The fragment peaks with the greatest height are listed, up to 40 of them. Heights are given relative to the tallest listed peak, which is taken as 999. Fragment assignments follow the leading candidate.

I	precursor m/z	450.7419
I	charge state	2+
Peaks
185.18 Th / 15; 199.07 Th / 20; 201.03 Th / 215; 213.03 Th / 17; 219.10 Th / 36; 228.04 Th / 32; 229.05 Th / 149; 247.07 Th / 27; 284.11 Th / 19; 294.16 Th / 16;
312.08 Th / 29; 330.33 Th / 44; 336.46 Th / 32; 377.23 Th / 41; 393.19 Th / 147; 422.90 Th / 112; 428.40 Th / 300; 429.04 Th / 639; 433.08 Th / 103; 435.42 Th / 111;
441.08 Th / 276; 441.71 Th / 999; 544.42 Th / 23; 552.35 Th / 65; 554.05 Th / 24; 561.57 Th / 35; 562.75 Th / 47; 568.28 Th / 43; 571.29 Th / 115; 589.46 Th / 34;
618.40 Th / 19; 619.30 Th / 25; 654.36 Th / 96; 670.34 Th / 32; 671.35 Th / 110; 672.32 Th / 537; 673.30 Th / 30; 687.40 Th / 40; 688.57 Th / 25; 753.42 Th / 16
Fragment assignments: 441.71 prec-H2O(2+) | 672.32 y5 | 201.03 a2 | 229.05 b2 | 393.19 y6(2+) | 571.29 y4 | 654.36 y5-H2O | 330.33 b3 | 673.30 y5 13C | 312.08 b3-H2O
Call: DLTWYAK[+4.0251]
Certainty: fairly confident
Mods: a SILAC label on K7; Formula: C43H57[2H]4N9O12; Calculated mass: 899.4691 Da; Precursor error: +0.2 ppm; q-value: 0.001; Source protein: Multiple myeloma tumor-associated protein 2 (MMTAG2, Q9BU76); Protein positions: 47-53; Species: Homo sapiens; Measured neutral mass: 899.469 Da; Residues whose order the peaks leave open: W4-K7

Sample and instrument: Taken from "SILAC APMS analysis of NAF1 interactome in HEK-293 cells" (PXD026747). Species of origin: Homo sapiens. Sample details: strain: Flp-In T-REx 293; material: cells; time: 3 h induction. Cleaved with trypsin. Instrument for these spectra: LTQ Orbitrap Elite. The fragment scans are low resolution (about ±0.5 m/z).